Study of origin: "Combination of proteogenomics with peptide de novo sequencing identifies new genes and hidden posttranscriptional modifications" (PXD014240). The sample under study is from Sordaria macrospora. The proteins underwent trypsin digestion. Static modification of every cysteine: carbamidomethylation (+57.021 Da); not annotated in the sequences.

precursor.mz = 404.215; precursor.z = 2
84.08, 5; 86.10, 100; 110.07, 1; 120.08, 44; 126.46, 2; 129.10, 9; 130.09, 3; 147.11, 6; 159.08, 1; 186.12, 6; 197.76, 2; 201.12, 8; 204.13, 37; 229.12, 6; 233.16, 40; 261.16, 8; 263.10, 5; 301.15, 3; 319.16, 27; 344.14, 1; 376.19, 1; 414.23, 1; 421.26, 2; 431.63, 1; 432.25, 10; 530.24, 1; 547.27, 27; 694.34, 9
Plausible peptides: {"LFDIDGK": "99%"}
Modifications: none
Elemental formula: C37H58N8O12
Share of listed intensity explained: 98%
Bond coverage: 6 of 6
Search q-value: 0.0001
Stretches of unproven order: none
Ions assigned: immonium L/I 86.10; immonium F 120.08; a2 233.16; y2 204.13; y5 547.27; y3 319.16; y4 432.25; y6 694.34; y1-H2O 129.10; int(DI-CO) 201.12; b2 261.16; y2-H2O 186.12; int(DI) 229.12; y1 147.11; int(FD) 263.10; immonium K-NH3 84.08; y3-H2O 301.15; y1-NH3 130.09; int(DID) 344.14; y4-H2O 414.23; y5-NH3 530.24; b3 376.19